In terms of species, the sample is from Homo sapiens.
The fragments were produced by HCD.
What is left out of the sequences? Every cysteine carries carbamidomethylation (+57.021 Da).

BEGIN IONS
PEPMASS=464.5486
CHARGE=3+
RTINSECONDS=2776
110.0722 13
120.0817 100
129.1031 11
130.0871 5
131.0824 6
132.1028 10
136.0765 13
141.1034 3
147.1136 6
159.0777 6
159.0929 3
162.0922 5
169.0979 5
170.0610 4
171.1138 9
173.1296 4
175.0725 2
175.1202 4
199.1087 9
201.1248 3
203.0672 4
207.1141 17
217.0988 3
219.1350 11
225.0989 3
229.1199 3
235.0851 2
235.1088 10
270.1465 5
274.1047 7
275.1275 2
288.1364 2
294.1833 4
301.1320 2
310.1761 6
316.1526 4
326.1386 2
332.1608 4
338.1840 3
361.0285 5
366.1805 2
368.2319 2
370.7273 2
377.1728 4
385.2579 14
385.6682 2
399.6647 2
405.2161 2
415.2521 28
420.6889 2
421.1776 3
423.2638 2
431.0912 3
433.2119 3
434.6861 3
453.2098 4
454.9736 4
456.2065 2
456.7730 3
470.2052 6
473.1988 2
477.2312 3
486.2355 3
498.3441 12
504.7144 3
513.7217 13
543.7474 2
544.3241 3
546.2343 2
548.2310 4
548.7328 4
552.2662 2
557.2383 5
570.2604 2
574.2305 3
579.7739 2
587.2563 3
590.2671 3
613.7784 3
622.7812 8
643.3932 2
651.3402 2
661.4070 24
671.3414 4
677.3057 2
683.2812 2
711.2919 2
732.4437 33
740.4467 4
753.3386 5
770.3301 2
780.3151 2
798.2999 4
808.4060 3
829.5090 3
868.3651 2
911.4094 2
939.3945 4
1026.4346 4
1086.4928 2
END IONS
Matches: {"FSADYHSHLDSL": "very high, 99%"}
Precursor error: +6.2 ppm | Species: Homo sapiens | Precursor neutral mass: 1390.624 Da | Order not shown by the fragments: S7-H8, L9-D10
Peak labels: 110.07 -> immonium H | 120.08 -> immonium F | 132.10 -> y1 | 136.08 -> immonium Y | 201.12 -> y2-H2O | 207.11 -> a2 | 217.10 -> b2-H2O | 219.14 -> y2 | 235.11 -> b2 | 274.10 -> int SAD | 288.14 -> b3-H2O | 316.15 -> y3-H2O | 338.18 -> int SHL | 366.18 -> int HLD | 421.18 -> b4 | 453.21 -> int SHLD | 473.20 -> b8++ | 477.23 -> y8-H2O++ | 486.24 -> y8++ | 543.75 -> y9++ | 570.26 -> y10-H2O++ | 587.26 -> b10++ | 613.78 -> y11-H2O++ | 622.78 -> y11++ | 671.34 -> y6 | 808.41 -> y7 | 1086.49 -> y9